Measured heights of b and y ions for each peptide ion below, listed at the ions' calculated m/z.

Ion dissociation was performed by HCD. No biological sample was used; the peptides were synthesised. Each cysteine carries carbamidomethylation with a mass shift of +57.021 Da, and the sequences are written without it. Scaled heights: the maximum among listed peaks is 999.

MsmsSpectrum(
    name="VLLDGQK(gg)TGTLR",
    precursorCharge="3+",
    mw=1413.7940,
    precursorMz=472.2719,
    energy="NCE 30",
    mz=np.array([175.119,213.160,288.203,389.251,395.233,446.272,459.262,487.773,545.286,547.320,564.306,601.828,658.370,789.458,974.538,1089.565]),
    intensity=np.array([300,539,140,90,140,599,90,350,420,999,100,569,210,440,170,190]),
    ion=["y1","b2","y2","y3","y6^2","y4","y7^2","y8^2","y9^2","y5","b10^2","y10^2","y11^2","y6","y8","y9"]
)

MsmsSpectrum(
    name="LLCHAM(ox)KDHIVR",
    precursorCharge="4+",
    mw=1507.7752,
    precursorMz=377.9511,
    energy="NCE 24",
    mz=np.array([175.119,227.175,262.669,274.187,320.182,374.866,384.230,387.271,428.210,457.747,465.904,493.266,524.330,561.795,639.357,641.811,767.452]),
    intensity=np.array([30,40,90,70,30,150,20,100,899,30,999,150,70,260,30,70,10]),
    ion=["y1","b2","y4^2","y2","y5^2","y9^3","y6^2","y3","y10^3","y7^2","y11^3","y8^2","y4","y9^2","y5","y10^2","y6"]
)

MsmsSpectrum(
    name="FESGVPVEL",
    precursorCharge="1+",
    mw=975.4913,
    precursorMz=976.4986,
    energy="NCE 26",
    mz=np.array([261.145,277.118,360.213,364.150,421.172,457.266,520.240,556.334,617.293,700.388,716.361,845.404]),
    intensity=np.array([70,40,10,10,30,999,110,20,30,10,50,30]),
    ion=["y2","b2","y3","b3","b4","y4","b5","y5","b6","y7","b7","b8"]
)

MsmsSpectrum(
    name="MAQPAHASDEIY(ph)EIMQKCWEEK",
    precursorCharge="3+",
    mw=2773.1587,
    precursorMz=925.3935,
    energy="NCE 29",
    mz=np.array([147.113,203.085,276.155,331.143,405.198,519.719,569.755,591.277,626.297,636.292,690.818,697.776,707.329,751.308,762.297,794.361,812.333,818.839,879.403,909.388,990.910,1007.461,1034.426,1038.431,1069.944,1138.502,1151.515,1173.992,1222.519,1250.013,1251.586,1380.629,1523.587]),
    intensity=np.array([190,310,290,539,100,70,270,190,120,120,80,160,130,460,290,50,110,50,430,100,60,370,230,210,300,739,150,300,999,90,130,70,80]),
    ion=["y1","b2","y2","b3","y3","b10^2","y8^2","y4","y9^2","b6","y10^2","b12^2","b7","y5","b13^2","b8","y11^2","b14^2","y6","b9","y14^2","y7","y15^2","b10","y16^2","y8","b11","y18^2","y19^2","b20^2","y9","y10","b13"]
)